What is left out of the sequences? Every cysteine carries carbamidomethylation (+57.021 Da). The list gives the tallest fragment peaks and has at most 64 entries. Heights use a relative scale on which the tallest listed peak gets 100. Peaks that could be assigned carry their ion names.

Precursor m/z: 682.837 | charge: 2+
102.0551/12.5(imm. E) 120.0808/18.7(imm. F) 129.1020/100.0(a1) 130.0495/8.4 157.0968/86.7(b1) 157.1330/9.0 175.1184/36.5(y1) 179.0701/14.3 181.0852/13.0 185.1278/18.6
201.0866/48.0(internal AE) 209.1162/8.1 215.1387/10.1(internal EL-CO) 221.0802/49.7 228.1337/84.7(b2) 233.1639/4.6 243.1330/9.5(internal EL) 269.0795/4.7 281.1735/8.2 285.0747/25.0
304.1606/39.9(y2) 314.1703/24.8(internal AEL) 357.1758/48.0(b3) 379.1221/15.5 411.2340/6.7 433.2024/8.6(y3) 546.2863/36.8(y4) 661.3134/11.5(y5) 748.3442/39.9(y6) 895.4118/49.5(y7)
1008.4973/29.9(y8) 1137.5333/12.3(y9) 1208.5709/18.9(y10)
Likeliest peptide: [Carbamyl]-IAELFSDLEER
Match confidence: very likely, 90%
Mods: carbamylation on the N-terminus; Chemical formula: C59H93N15O22; Calculated monoisotopic mass: 1363.6620 Da; Intensity explained: 80%; Order not fixed by the main ion series: none

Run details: The sample is from Rattus norvegicus. Experimental condition: method: nanoLC-MS/MS, data-dependent acquisition, label-free. Protease for the digest: trypsin.